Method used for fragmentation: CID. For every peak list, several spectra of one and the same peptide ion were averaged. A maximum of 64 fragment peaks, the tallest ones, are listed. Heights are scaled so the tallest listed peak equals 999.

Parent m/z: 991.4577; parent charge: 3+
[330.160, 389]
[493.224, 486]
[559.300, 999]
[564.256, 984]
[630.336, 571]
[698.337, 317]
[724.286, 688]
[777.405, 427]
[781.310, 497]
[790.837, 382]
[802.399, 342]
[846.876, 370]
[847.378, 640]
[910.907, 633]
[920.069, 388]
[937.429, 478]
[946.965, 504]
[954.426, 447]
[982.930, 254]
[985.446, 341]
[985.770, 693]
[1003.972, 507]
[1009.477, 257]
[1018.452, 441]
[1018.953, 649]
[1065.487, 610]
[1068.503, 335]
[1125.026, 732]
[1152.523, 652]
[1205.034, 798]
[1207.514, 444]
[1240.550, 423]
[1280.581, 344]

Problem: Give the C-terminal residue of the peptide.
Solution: That is lysine (K).

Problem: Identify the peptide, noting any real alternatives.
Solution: TLDYAC[Carbamidomethyl]GGGADC[Carbamidomethyl]KPILQSGAC[Carbamidomethyl]FAPDTVK
Est. probability: 99%

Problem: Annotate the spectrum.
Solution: 330.160 b3 | 493.224 b4 | 559.300 y5 | 564.256 b5 | 630.336 y6 | 724.286 b6 | 777.405 y7 | 781.310 b7 | 802.399 y15^2+ | 846.876 b16^2+ | 847.378 b16^2+ 13C | 910.907 b17^2+ | 920.069 y26^3+ | 937.429 y8 | 954.426 b18^2+ | 982.930 b19^2+ | 985.446 precursor-H2O^3+ | 985.770 precursor-NH3^3+ | 1003.972 y18^2+ | 1018.452 b20^2+ | 1018.953 b20^2+ 13C | 1065.487 y10 | 1125.026 y22^2+ | 1152.523 y11 | 1205.034 y23^2+ | 1207.514 b23^2+ | 1240.550 y24^2+ | 1280.581 y12